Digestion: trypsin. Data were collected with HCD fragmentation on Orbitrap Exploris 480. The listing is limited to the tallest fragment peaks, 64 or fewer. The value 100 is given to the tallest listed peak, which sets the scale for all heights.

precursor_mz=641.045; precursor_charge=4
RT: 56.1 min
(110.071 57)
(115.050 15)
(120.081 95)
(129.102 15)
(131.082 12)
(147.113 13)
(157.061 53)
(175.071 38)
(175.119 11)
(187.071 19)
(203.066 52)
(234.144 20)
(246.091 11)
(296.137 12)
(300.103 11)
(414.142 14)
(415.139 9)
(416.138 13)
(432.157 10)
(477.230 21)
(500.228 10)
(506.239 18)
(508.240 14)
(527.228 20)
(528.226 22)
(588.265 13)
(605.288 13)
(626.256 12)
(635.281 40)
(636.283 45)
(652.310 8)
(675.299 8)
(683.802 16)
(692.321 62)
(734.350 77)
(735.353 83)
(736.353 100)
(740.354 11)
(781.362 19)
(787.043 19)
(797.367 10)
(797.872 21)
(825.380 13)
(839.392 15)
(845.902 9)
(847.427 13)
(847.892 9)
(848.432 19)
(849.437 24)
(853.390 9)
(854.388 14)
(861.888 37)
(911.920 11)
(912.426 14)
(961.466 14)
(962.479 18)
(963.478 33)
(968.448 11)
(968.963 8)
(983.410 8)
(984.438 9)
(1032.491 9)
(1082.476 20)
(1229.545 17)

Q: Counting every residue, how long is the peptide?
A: Length: 22 residues.

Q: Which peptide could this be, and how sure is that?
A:
1. SDSAHQIDEVLHFNEFSQNESK (very strong, 99%)

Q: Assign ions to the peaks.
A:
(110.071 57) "Imm-H"
(115.050 15) "?"
(120.081 95) "Imm-F"
(129.102 15) "y1-H2O"
(131.082 12) "?"
(147.113 13) "y1"
(157.061 53) "?"
(175.071 38) "a2"
(175.119 11) "?"
(187.071 19) "?"
(203.066 52) "b2"
(234.144 20) "y2"
(246.091 11) "?"
(296.137 12) "internal SAH"
(300.103 11) "?"
(414.142 14) "?"
(415.139 9) "?"
(416.138 13) "?"
(432.157 10) "?"
(477.230 21) "y4"
(500.228 10) "?"
(506.239 18) "?"
(508.240 14) "?"
(527.228 20) "?"
(528.226 22) "?"
(588.265 13) "y5-NH3"
(605.288 13) "y5"
(626.256 12) "b6"
(635.281 40) "?"
(636.283 45) "?"
(652.310 8) "?"
(675.299 8) "y6-NH3"
(683.802 16) "y11²⁺"
(692.321 62) "y6"
(734.350 77) "y18³⁺"
(735.353 83) "?"
(736.353 100) "?"
(740.354 11) "b13²⁺"
(781.362 19) "y13-NH3²⁺"
(787.043 19) "y20³⁺"
(797.367 10) "b14²⁺"
(797.872 21) "?"
(825.380 13) "y21³⁺"
(839.392 15) "y7"
(845.902 9) "y14-NH3²⁺"
(847.427 13) "?"
(847.892 9) "?"
(848.432 19) "?"
(849.437 24) "?"
(853.390 9) "b15-NH3²⁺"
(854.388 14) "y14²⁺"
(861.888 37) "b15²⁺"
(911.920 11) "y15²⁺"
(912.426 14) "y15²⁺ 13C"
(961.466 14) "?"
(962.479 18) "?"
(963.478 33) "?"
(968.448 11) "y8"
(968.963 8) "?"
(983.410 8) "b9"
(984.438 9) "?"
(1032.491 9) "y17²⁺"
(1082.476 20) "b10"
(1229.545 17) "y10"